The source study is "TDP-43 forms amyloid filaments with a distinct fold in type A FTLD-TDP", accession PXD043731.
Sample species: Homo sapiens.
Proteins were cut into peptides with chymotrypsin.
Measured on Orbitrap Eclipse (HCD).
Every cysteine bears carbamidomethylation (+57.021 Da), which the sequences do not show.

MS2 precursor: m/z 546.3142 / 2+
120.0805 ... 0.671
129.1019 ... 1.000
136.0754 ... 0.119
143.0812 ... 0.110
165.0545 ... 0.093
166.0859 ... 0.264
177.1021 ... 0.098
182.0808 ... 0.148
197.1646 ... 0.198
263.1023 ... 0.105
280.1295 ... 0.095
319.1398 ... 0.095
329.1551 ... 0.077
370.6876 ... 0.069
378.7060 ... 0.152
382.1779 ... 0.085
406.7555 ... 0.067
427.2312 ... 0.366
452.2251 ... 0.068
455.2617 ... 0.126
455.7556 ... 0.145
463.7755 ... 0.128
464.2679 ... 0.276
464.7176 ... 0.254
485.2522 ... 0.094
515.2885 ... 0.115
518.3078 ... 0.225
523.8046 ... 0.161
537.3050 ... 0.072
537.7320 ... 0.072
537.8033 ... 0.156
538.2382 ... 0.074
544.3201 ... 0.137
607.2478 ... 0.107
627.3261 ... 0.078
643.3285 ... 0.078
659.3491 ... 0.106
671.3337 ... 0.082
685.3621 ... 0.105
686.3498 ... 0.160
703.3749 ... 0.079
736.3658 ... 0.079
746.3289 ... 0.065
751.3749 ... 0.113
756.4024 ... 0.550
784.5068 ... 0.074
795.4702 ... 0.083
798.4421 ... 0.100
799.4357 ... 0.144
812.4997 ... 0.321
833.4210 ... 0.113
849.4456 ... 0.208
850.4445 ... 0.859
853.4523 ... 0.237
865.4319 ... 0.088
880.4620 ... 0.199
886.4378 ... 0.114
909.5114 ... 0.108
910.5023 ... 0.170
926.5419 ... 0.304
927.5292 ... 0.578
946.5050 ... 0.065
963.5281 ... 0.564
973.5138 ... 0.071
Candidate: KIVRVSENF
Certainty: 99%
Calculated monoisotopic mass: 1090.6135 Da
Precursor mass error: +0.3 ppm
Intensity explained: 36%
Cleavages seen: 5 of 8
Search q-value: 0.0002
Order taken from the database: R4-E7
Fragment matches:
120.0805 imm(F)
166.0859 y1
263.1023 y2-NH3
280.1295 y2
406.7555 b7 2+
455.2617 b8-NH3 2+
463.7755 b8 2+
537.3050 prec-H2O 2+
537.8033 prec-NH3 2+
751.3749 y6
784.5068 a7
795.4702 b7-NH3
812.4997 b7
833.4210 y7-NH3
850.4445 y7
909.5114 b8-NH3
926.5419 b8
946.5050 y8-NH3
963.5281 y8